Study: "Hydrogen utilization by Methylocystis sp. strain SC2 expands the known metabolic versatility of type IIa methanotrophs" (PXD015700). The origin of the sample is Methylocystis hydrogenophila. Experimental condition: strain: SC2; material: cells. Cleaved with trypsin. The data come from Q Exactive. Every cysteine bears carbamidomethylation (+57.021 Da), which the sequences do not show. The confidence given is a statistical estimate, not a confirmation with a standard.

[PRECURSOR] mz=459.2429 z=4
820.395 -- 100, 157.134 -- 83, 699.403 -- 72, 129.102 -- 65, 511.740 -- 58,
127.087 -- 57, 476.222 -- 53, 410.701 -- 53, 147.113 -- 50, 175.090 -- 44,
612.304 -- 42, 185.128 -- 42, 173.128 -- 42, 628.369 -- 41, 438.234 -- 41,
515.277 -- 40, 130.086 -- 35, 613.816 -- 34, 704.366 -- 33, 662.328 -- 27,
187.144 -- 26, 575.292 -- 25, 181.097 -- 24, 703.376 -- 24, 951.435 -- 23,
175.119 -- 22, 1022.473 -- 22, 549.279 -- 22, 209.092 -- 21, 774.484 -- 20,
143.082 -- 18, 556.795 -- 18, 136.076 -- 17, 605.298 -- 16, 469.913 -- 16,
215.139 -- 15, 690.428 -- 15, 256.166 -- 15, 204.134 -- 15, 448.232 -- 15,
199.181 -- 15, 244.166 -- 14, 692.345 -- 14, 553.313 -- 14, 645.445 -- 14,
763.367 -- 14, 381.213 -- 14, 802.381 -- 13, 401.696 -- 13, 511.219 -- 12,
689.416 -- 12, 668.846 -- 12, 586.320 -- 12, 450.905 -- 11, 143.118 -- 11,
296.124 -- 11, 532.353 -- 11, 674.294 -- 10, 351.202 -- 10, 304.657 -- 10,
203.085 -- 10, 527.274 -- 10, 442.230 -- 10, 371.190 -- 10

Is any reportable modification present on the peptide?
No, none.

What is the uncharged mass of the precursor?
(m/z − 1.00728) × 4 = 1832.942 Da.

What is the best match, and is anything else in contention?
TKVDALAIAMGTSHGAYK
Match probability: 99%

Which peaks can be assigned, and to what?
y1 = 147.113, y3 = 381.213, y4 = 438.234, y5 = 575.292, y6 = 662.328, y7 = 763.367, y8 = 820.395, y8(2+) = 410.701, y9 = 951.435, y9(2+) = 476.222, y10 = 1022.473, y10(2+) = 511.740, b5 = 515.277, b6 = 628.369, b7 = 699.403, y1-H2O = 129.102, y1-NH3 = 130.086, y8-H2O = 802.381, y8-H2O(2+) = 401.696, int AL-CO = 157.134, int AM-CO = 175.090, int AL = 185.128, int AM = 203.085, int ALA = 256.166, int DALA = 371.190, Y immonium = 136.076

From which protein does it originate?
Fructose-1,6-bisphosphate aldolase (cfxB, A0A9W6LTY5, Methylocystis echinoides), residues 185 to 202 (not unique: other genes encoding it, 2).

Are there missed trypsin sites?
The number of missed sites is 1: after K2.